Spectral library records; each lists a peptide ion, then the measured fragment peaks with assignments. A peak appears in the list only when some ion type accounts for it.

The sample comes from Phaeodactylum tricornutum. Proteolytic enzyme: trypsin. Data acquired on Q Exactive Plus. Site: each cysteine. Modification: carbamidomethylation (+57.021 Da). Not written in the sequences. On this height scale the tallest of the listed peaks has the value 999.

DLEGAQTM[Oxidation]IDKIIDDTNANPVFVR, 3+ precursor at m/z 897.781
moz:197.128; int:105; ion:internal PV
moz:199.180; int:46; ion:internal II-CO
moz:200.102; int:40; ion:internal AQ
moz:201.123; int:999; ion:a2
moz:212.102; int:100; ion:internal NP
moz:215.138; int:46; ion:internal LE-CO
moz:216.097; int:53; ion:internal TN
moz:227.176; int:48; ion:internal II
moz:229.118; int:420; ion:b2
moz:243.133; int:40; ion:internal LE
moz:244.129; int:89; ion:internal DK
moz:249.089; int:44; ion:internal TM[Oxidation]
moz:274.187; int:82; ion:y2
moz:358.162; int:121; ion:b3
moz:421.254; int:171; ion:y3
moz:458.223; int:47; ion:a5
moz:470.298; int:45; ion:internal IDKI
moz:486.218; int:96; ion:b5
moz:617.377; int:638; ion:y5
moz:731.421; int:274; ion:y6
moz:798.367; int:52; ion:b8-CH4SO
moz:802.459; int:264; ion:y7
moz:862.356; int:92; ion:b8
moz:916.509; int:209; ion:y8
moz:972.449; int:42; ion:b18-NH3++
moz:1017.550; int:293; ion:y9
moz:1103.545; int:55; ion:y19++
moz:1115.557; int:45; ion:y10-NH3
moz:1132.584; int:219; ion:y10
moz:1167.587; int:115; ion:y21++
moz:1230.574; int:89; ion:y11-NH3
moz:1247.602; int:469; ion:y11
moz:1331.646; int:52; ion:b12
moz:1343.668; int:43; ion:y12-NH3
moz:1360.683; int:314; ion:y12
moz:1473.781; int:96; ion:y13
How sure: confident

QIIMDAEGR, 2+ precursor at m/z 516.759
moz:84.045; int:153; ion:imm E-H2O
moz:86.097; int:999; ion:imm L/I
moz:88.039; int:38; ion:imm D
moz:101.071; int:128; ion:a1
moz:102.055; int:96; ion:imm E
moz:158.092; int:40; ion:y1-NH3
moz:175.118; int:219; ion:y1
moz:214.154; int:85; ion:a2
moz:224.139; int:45; ion:b2-H2O
moz:232.141; int:46; ion:y2
moz:432.220; int:46; ion:y4
moz:547.243; int:41; ion:y5
moz:678.284; int:64; ion:y6
moz:791.368; int:81; ion:y7
How sure: confident

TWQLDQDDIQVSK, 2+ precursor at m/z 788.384
moz:129.102; int:898; ion:y1-H2O
moz:130.086; int:198; ion:y1-NH3
moz:147.113; int:339; ion:y1
moz:159.091; int:249; ion:imm W
moz:234.144; int:588; ion:y2
moz:260.138; int:999; ion:a2
moz:288.134; int:735; ion:b2
moz:416.191; int:217; ion:b3
moz:461.271; int:262; ion:y4
moz:689.378; int:224; ion:y6
moz:804.409; int:159; ion:y7
moz:915.439; int:183; ion:y8-NH3
moz:932.473; int:198; ion:y8
moz:1047.490; int:393; ion:y9
moz:1160.568; int:354; ion:y10
moz:1271.616; int:259; ion:y11-NH3
How sure: confident